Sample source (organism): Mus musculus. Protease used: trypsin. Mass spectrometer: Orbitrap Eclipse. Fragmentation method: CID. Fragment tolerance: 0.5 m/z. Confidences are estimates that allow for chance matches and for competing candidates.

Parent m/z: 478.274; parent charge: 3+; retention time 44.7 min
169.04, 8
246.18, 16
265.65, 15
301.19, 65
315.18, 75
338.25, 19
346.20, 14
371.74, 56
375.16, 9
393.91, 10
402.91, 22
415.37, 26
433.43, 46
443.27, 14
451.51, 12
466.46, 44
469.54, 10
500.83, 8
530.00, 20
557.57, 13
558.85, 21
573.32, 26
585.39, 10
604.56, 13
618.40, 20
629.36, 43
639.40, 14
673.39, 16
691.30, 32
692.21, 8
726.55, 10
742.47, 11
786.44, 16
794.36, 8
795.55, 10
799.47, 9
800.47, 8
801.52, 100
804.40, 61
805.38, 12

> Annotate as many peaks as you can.
246.18 is y2 +AR, 375.16 is y3 +E, 691.30 is y6 +SQT, 346.20 is y6^2, 804.40 is y7 +L, 402.91 is y7^2, 500.83 is y9^2 +PV, 629.36 is b3 +(tmtpro)-QPV, 315.18 is b3^2, 742.47 is b4 +L, 371.74 is b4^2, 415.37 is b5^2 +S, 530.00 is b7^2 +QT, 786.44 is y7-18, 443.27 is y8-18^2, 585.39 is b8-18^2, 692.21 is y6 M+1, 805.38 is y7 M+1

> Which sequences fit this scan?
(tmtpro)-QPVLSQTEAR
Conf.: confident, 99%

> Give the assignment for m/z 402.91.
m/z: 402.91 | Ion: y7^2 | Description: the last 7 residues (LSQTEAR), charge 2+

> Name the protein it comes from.
Proteasome subunit beta type-4 (Psmb4, P99026), residues 202 to 211.

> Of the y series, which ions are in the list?
y2, y3, y6, y7 and y9.

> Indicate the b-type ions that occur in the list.
b3, b4, b5 and b7.